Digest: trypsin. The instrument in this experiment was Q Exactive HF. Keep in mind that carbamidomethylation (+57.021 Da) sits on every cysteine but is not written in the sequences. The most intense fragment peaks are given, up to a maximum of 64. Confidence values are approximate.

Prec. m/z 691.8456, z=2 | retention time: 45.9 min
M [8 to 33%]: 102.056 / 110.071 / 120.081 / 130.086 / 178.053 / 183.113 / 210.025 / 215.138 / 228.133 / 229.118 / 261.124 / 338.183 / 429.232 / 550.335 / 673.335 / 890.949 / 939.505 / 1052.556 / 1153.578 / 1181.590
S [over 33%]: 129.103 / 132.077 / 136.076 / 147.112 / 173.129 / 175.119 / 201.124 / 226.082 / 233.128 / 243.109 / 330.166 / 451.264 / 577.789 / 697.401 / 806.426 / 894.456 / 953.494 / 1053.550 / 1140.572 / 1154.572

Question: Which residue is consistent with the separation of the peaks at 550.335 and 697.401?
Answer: Observed difference: 147.066. Matching residue: phenylalanine (F). Residue mass: 147.068.

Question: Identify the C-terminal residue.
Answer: R, that is, arginine.

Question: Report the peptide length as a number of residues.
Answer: Length: 11 residues.

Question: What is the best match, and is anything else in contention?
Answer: NQSNNQFVLYR [99%]

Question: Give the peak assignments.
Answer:
120.081	Imm-F
136.076	Imm-Y
175.119	y1
226.082	b2-17
243.109	b2
338.183	y2
451.264	y3
550.335	y4
697.401	y5
939.505	y7
1053.550	y8
1140.572	y9

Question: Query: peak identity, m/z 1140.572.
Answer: m/z 1140.572 corresponds to y9, i.e. the last 9 residues (SNNQFVLYR), charge 1+.

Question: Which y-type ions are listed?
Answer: y1, y2, y3, y4, y5, y7, y8 and y9.